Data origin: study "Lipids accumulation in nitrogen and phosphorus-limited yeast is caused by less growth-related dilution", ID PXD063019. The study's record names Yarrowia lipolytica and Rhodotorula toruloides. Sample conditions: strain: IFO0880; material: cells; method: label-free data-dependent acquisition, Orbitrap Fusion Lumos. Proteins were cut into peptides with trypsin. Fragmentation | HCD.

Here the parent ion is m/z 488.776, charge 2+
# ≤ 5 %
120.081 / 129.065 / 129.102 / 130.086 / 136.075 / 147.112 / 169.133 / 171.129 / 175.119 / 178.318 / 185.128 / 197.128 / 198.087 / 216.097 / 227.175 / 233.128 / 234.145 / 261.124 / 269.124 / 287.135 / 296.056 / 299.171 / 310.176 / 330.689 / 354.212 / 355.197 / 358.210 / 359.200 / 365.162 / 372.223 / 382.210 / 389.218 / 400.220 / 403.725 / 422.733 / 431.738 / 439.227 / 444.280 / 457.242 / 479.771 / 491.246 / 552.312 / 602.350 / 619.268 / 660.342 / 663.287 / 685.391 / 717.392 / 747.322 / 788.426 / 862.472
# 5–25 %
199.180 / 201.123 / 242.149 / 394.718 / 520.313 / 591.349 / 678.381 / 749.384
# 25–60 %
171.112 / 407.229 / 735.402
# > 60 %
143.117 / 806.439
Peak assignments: {"147.112": "y1 +K", "310.176": "y2 +Y", "407.229": "y3 +P", "520.313": "y4 +L", "591.349": "y5 +A", "678.381": "y6 +S", "735.402": "y7 +G", "806.439": "y8 +A", "403.725": "y8^2+", "171.112": "b2 +GI", "242.149": "b3 +A", "299.171": "b4 +G", "457.242": "b6 +SA", "129.102": "y1-H2O", "130.086": "y1-NH3", "389.218": "y3-H2O", "330.689": "y6-H2O^2+", "717.392": "y7-H2O", "359.200": "y7-H2O^2+", "788.426": "y8-H2O", "394.718": "y8-H2O^2+", "439.227": "b6-H2O", "552.312": "b7-H2O", "143.117": "a2", "479.771": "precursor-H2O^2+", "129.065": "internal AG", "185.128": "internal IA", "198.087": "internal AGS-H2O", "216.097": "internal AGS", "233.128": "internal PY-CO", "261.124": "internal PY", "287.135": "internal AGSA", "136.075": "Y immonium"}
Proposed peptide: GIAGSALPYK
Confidence: high
Runners-up: none close
Formula: C45H73N11O13
Monoisotopic mass: 975.5389 Da
Matched intensity: 86%
Bond coverage: 8 of 9
Observed mass: 975.537 Da
Residues whose order the peaks leave open: G1-I2